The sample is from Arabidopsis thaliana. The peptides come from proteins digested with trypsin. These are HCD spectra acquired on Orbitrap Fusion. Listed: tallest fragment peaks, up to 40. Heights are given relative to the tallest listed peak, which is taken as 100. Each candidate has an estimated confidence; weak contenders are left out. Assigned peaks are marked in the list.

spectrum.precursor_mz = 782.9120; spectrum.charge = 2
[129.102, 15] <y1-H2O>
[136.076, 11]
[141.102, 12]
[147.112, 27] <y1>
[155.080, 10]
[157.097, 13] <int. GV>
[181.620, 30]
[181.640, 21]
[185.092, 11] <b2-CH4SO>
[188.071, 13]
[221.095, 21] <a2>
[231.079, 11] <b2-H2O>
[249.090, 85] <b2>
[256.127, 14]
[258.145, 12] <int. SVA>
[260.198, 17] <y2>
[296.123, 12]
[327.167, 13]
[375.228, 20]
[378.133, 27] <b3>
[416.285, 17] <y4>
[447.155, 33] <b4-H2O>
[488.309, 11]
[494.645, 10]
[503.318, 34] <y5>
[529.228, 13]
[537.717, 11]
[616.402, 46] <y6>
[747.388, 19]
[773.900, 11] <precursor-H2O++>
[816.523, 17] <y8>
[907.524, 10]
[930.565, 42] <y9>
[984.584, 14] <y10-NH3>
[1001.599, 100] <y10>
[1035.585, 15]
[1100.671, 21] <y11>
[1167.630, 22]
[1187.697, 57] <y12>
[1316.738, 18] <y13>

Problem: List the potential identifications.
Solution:
1. M(ox)TESVANSILSGVLK (99%)

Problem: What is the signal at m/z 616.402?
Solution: The signal at m/z 616.402 corresponds to y6, namely the last 6 residues (LSGVLK), charge 1+.

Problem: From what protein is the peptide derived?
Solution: Protein EARLY-RESPONSIVE TO DEHYDRATION 7, chloroplastic (ERD7, O48832), residues 317 to 331; the same sequence is also encoded elsewhere (other genes: 1).

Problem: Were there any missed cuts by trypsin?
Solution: It has none.

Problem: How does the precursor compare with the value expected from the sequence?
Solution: -5.3 ppm, based on a calculated m/z of 782.9162.